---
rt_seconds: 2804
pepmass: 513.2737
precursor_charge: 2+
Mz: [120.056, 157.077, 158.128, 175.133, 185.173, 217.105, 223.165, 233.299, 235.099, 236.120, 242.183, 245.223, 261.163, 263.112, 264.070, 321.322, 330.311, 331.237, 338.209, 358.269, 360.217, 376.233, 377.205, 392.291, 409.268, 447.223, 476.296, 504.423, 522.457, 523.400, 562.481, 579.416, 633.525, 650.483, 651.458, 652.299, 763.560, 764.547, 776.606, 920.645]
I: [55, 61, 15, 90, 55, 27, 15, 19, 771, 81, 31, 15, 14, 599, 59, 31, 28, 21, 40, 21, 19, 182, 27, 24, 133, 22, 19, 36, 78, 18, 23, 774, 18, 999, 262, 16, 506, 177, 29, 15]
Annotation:
- 447.223: b4
Best candidate: DFLAGLAYR (prob. 60%)

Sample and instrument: Recorded for this sample: run type: standard. Frag. method: HCD. Source: synthetic peptides.